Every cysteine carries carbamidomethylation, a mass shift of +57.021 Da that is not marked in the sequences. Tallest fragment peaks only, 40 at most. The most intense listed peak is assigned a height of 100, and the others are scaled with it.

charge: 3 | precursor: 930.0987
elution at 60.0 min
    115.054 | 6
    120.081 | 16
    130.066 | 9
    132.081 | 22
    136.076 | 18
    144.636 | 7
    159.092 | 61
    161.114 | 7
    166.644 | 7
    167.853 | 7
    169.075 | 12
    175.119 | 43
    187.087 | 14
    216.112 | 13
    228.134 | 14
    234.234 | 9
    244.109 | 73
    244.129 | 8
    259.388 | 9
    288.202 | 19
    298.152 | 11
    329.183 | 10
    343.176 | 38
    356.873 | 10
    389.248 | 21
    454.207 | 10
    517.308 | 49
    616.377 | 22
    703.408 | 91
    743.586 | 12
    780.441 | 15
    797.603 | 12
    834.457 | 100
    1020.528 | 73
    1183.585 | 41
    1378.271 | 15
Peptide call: GWVQVTENEDWNFYWMSVQTIR
Confidence: firm, 99%
Cleavages seen: 11 of 21
Protein match: Polyglutamylase complex subunit TTLL1 (TTLL1, O95922)
Identified fragments:
    115.054 | 6 none
    120.081 | 16 Imm-F
    130.066 | 9 none
    132.081 | 22 none
    136.076 | 18 Imm-Y
    144.636 | 7 none
    159.092 | 61 Imm-W
    161.114 | 7 none
    166.644 | 7 none
    167.853 | 7 none
    169.075 | 12 none
    175.119 | 43 y1
    187.087 | 14 none
    216.112 | 13 a2
    228.134 | 14 int(VQ)
    234.234 | 9 none
    244.109 | 73 b2
    244.129 | 8 none
    259.388 | 9 none
    288.202 | 19 y2
    298.152 | 11 none
    329.183 | 10 int(QVT)
    343.176 | 38 b3
    356.873 | 10 none
    389.248 | 21 y3
    454.207 | 10 b4-NH3
    517.308 | 49 y4
    616.377 | 22 y5
    703.408 | 91 y6
    743.586 | 12 none
    780.441 | 15 none
    797.603 | 12 none
    834.457 | 100 y7
    1020.528 | 73 y8
    1183.585 | 41 y9
    1378.271 | 15 none

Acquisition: In terms of species, the sample is from Homo sapiens. Proteolysis was carried out with trypsin. MS/MS fragmentation: HCD.